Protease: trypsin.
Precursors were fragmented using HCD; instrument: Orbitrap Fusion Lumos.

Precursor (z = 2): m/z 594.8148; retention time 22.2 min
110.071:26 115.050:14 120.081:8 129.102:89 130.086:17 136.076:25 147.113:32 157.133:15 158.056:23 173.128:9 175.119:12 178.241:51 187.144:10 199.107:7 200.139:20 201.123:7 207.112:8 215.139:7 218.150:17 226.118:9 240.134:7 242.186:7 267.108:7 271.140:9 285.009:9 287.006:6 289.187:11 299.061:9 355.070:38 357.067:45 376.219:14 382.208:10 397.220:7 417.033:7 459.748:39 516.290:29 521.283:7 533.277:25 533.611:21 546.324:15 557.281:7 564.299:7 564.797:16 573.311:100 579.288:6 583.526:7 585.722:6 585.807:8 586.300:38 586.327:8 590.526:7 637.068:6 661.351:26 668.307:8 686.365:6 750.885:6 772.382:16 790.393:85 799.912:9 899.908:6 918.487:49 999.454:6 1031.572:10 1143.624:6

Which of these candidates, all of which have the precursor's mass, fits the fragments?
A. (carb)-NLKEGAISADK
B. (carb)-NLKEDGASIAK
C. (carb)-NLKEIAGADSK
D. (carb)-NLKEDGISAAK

Answer: D ((carb)-NLKEDGISAAK). Ion matches (b and y): 9 for A, 11 for B, 9 for C and 13 for D.

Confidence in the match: high
Identified fragments: [(129.10, "y1-H2O"), (130.09, "y1-NH3"), (147.11, "y1"), (158.06, "b1"), (200.14, "y2-H2O"), (201.12, "y2-NH3"), (218.15, "y2"), (271.14, "b2"), (289.19, "y3"), (376.22, "y4"), (382.21, "b3-NH3"), (459.75, "y9^2"), (516.29, "y10^2"), (546.32, "y6"), (585.81, "precursor-H2O^2"), (586.30, "precursor-NH3^2"), (661.35, "y7"), (772.38, "y8-H2O"), (790.39, "y8"), (918.49, "y9"), (1031.57, "y10")]